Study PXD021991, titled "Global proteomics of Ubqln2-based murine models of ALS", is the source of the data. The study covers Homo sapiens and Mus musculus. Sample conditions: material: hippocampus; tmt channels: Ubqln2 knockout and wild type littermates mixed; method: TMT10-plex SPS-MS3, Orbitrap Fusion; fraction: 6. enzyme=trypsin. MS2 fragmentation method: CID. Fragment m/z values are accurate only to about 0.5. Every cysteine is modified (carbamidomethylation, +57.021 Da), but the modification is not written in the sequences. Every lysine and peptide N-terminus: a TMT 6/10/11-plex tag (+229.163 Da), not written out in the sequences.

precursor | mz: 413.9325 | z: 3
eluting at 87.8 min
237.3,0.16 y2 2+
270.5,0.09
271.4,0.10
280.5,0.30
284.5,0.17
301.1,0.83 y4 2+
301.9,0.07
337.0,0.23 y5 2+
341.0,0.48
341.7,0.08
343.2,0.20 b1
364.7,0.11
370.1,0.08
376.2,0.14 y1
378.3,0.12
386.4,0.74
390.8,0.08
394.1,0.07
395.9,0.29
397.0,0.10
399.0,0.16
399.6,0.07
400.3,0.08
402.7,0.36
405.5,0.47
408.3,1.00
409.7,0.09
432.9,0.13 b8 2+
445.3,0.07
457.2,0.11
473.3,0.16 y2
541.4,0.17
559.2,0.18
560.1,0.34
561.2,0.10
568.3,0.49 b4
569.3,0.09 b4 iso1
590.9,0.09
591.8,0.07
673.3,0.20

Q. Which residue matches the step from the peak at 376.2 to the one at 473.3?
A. The two peaks differ by 97.1; this matches proline (P), residue mass 97.1.

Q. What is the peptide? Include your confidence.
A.
- LPAGAGAPK [95%]

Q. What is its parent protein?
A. Tumor necrosis factor ligand superfamily member 13B (TNFSF13B, Q9Y275, Homo sapiens), residues 91 to 99.

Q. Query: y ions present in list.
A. y1, y2, y4 and y5.